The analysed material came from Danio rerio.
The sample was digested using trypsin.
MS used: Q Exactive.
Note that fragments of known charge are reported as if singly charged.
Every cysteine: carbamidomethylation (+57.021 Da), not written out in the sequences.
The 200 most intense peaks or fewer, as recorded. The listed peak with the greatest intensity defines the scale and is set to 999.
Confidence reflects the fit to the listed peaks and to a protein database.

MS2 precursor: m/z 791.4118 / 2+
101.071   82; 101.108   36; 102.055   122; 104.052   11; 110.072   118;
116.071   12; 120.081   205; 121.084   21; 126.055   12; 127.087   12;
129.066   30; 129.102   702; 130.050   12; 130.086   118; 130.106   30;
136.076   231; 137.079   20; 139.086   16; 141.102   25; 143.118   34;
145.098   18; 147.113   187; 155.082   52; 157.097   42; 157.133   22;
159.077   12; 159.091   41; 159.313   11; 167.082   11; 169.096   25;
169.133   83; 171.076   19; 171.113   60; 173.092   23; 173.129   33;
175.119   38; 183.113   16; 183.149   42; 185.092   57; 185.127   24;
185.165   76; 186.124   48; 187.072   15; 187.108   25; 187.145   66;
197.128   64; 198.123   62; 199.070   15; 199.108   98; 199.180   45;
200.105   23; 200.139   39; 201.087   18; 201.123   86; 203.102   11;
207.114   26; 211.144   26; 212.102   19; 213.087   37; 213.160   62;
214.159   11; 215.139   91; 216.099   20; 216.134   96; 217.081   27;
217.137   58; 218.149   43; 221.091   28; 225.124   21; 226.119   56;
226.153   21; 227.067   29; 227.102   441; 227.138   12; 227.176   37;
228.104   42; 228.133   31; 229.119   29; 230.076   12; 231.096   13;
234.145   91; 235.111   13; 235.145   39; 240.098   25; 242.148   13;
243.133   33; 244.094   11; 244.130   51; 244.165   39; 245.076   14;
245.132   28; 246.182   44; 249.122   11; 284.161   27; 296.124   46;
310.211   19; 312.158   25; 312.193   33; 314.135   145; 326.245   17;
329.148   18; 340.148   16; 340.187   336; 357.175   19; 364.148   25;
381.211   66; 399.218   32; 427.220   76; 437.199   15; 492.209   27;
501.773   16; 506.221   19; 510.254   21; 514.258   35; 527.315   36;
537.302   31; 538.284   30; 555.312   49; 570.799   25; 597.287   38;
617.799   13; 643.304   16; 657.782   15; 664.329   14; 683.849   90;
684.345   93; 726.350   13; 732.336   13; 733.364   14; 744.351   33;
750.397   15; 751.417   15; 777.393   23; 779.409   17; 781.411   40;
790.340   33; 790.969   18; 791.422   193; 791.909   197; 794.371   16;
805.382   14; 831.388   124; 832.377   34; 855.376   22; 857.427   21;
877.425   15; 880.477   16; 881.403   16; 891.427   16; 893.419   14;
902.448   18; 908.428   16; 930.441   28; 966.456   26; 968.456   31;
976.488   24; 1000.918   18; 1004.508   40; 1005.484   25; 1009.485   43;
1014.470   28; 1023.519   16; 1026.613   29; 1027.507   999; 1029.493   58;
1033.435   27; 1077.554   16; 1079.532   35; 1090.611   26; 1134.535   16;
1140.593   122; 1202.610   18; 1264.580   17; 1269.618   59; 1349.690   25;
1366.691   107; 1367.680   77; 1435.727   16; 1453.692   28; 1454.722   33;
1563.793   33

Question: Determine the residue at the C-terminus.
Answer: K = lysine.

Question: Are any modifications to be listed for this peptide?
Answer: No.

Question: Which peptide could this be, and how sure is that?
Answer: KSPEIPVSFSEFSK, probability 99%

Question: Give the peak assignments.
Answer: a1 at 101.11; imm(E) at 102.06; imm(F) at 120.08; imm(F) 13C at 121.08; y1-H2O at 129.10; y1-NH3 at 130.09; y1-H2O 13C at 130.11; y1 at 147.11; b2-H2O at 198.12; b2-NH3 at 199.11; b2 at 216.13; y2 at 234.15; int(PVS) at 284.16; int(SPE-H2O) at 296.12; int(IPV) at 310.21; int(SPE) at 314.14; int(PEI) at 340.19; int(FSE) at 364.15; y3 at 381.21; int(SPEI) at 427.22; y4 at 510.25; y9(2+) at 514.26; a5 at 527.32; b5-H2O at 537.30; b5-NH3 at 538.28; b5 at 555.31; y10(2+) at 570.80; y5 at 597.29; y12(2+) at 683.85; y12(2+) 13C at 684.35; y6-H2O at 726.35; y6 at 744.35; y7 at 831.39; y8 at 930.44; y9-H2O at 1009.49; y9 at 1027.51; y10 at 1140.59; y11 at 1269.62; y12 at 1366.69; b13 at 1435.73

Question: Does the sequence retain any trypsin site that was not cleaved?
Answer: No cut occurred after K1, so the count is 1.

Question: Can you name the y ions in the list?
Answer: y1, y2, y3, y4, y5, y6, y7, y8, y9, y10, y11 and y12.

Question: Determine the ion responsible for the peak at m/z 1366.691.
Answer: m/z 1366.691 corresponds to y12, i.e. the last 12 residues (PEIPVSFSEFSK), charge 1+.